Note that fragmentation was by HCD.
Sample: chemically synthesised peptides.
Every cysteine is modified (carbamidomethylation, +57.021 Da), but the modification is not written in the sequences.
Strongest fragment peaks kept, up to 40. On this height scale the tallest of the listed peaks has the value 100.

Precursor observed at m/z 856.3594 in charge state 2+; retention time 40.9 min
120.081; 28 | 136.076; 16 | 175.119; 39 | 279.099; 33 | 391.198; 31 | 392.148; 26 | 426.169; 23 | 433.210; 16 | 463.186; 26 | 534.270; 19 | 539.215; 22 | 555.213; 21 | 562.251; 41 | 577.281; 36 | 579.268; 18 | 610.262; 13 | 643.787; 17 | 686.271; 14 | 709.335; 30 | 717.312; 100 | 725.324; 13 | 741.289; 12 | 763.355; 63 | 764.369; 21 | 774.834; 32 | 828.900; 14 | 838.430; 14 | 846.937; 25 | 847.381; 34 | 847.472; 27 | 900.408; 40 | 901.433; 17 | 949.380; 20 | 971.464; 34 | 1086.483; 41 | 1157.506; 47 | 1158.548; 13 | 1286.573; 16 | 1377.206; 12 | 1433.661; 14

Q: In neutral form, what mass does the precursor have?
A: Using (m/z − 1.00728) × 2, the mass is 1710.704 Da.

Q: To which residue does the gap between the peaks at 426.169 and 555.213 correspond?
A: With a residue mass of 129.043, glutamate (E) matches the gap of 129.044.

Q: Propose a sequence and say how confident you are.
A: YDFEADAHWWSER (high, 99%)

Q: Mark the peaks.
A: 120.081 [Imm-F], 136.076 [Imm-Y], 175.119 [y1], 279.099 [b2], 391.198 [y3], 392.148 [internal-DFE], 426.169 [b3], 463.186 [internal-DFEA], 555.213 [b4], 577.281 [y4], 579.268 [y9^2+], 643.787 [y10^2+], 717.312 [y11^2+], 741.289 [b6], 763.355 [y5], 774.834 [y12^2+], 900.408 [y6], 949.380 [b8], 971.464 [y7], 1086.483 [y8], 1157.506 [y9], 1286.573 [y10], 1433.661 [y11]